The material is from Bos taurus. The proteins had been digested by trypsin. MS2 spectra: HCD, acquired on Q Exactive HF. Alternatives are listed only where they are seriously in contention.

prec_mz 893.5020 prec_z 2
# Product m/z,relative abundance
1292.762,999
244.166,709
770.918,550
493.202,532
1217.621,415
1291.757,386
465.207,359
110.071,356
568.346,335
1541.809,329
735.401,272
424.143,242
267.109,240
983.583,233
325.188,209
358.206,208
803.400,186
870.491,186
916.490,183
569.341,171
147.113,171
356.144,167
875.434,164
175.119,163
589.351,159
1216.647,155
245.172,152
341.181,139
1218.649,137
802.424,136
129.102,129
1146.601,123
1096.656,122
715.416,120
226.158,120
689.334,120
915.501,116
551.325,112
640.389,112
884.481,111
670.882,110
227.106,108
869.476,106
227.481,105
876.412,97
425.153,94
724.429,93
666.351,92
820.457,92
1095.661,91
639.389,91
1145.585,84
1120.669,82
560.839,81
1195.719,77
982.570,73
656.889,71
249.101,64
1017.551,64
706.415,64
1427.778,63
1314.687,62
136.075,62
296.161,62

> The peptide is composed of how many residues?
Its length is 16 residues.

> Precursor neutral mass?
1784.989 Da, which is the difference m/z − 1.00728 multiplied by 2.

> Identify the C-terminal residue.
Residue: lysine (K).

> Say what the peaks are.
ion	m/z
H immonium	110.071
y1-H2O	129.102
Y immonium	136.075
y1	147.113
b10++	560.839
b11++	589.351
y6	666.351
b12++	670.882
b13++	735.401
b14++	770.918
y7	803.400
b15++	820.457
y8	916.490
b10	1120.669

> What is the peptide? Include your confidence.
#1 FGLRPTVVLHGYEAVK | 0.99

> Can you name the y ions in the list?
y1, y6, y7 and y8.

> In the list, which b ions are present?
b10, b11, b12, b13, b14 and b15.

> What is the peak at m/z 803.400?
m/z 803.400 = y7; the last 7 residues (HGYEAVK), charge 1+.

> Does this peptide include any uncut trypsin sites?
Missed cleavages: none.